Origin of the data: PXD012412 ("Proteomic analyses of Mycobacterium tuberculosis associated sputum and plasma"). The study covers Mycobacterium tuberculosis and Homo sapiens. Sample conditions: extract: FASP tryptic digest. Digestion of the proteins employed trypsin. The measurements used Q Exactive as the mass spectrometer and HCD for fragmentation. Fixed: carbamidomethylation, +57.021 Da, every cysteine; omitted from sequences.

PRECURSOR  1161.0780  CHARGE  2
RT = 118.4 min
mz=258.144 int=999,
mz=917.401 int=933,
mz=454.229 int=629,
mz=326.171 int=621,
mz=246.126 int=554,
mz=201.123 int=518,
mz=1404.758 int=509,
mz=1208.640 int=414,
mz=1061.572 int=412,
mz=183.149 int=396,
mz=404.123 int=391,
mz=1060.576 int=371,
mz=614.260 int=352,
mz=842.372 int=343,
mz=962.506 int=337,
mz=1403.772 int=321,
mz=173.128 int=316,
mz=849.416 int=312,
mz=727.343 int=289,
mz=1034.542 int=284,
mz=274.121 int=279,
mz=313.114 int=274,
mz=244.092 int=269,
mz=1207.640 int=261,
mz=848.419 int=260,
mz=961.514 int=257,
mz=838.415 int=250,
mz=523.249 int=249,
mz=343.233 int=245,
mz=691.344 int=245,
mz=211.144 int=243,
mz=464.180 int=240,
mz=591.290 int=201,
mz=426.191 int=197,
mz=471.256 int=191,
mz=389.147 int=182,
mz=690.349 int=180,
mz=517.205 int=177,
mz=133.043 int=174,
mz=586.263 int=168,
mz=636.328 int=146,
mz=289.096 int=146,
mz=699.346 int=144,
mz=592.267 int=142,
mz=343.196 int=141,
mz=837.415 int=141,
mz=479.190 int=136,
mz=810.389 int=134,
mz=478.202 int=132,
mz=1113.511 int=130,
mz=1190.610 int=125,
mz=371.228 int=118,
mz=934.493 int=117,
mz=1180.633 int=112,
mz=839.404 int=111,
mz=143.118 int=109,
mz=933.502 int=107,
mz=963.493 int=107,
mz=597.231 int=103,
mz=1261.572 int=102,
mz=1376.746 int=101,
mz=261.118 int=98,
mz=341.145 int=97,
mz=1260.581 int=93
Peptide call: SLGLPEN[Deamidated]HIVFPVPIDQCIDG [45%] / SLGLPENHIVFPVPIDQCIDG with an M+1 precursor [20%]
Precursor neutral mass: 2320.141 Da
Labelled peaks, assuming the first: {"133.043": "immonium C(cam)", "173.128": "a2", "201.123": "b2", "258.144": "b3", "326.171": "internal PID", "343.233": "a4", "371.228": "b4", "389.147": "internal CID", "404.123": "internal DQC", "454.229": "internal PIDQ", "464.180": "y4", "479.190": "internal PEN[Deamidated]H", "517.205": "internal IDQC", "592.267": "internal PEN[Deamidated]HI", "614.260": "internal PIDQC", "691.344": "internal PEN[Deamidated]HIV", "727.343": "internal PIDQCI", "849.416": "b8", "917.401": "y8", "934.493": "a9", "962.506": "b9", "1061.572": "b10", "1113.511": "y10", "1180.633": "a11", "1190.610": "b11-H2O", "1208.640": "b11", "1260.581": "y11", "1376.746": "a13", "1404.758": "b13"}